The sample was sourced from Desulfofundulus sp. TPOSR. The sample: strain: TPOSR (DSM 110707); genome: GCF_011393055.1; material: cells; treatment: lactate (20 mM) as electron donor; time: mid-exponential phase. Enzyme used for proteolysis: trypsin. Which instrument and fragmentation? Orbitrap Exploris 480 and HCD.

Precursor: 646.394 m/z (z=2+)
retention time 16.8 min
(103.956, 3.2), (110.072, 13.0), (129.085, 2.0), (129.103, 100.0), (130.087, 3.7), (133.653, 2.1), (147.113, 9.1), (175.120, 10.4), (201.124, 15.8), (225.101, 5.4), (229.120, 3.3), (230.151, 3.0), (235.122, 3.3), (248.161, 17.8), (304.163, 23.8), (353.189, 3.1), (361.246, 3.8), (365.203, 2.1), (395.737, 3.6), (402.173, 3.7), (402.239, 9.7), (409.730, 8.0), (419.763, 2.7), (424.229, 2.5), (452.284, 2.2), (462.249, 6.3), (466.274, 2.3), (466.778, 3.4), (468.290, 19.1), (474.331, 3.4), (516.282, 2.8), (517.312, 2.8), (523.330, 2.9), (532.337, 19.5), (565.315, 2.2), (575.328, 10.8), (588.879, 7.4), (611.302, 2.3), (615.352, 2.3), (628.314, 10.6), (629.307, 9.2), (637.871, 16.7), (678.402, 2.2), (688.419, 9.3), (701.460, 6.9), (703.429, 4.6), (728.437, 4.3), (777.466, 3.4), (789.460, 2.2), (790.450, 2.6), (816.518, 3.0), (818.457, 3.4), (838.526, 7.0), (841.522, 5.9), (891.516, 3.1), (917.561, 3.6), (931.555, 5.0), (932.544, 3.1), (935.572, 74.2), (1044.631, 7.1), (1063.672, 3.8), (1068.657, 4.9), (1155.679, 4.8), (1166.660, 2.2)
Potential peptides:
* DIKPHNILITK (prob. 0.65)
* DIKPHNILLTK (prob. 0.35)
Interpreted peaks (first sequence): y1 (147.113), y2 (248.161), y3 (361.246), y4 (474.331), y6 (701.460), y7 (838.526), y7^2 (419.763), y8 (935.572), y8^2 (468.290), y9 (1063.672), y9^2 (532.337), y10^2 (588.879), b2 (229.120), b6^2 (353.189), b7 (818.457), b7^2 (409.730), b8^2 (466.274), b9 (1044.631), y1-H2O (129.103), y1-NH3 (130.087), y2-H2O (230.151), y8-H2O (917.561), y9-H2O^2 (523.330), a2 (201.124), internal PH (235.122), internal PHNI (462.249), internal PHNILI (688.419), imm H (110.072)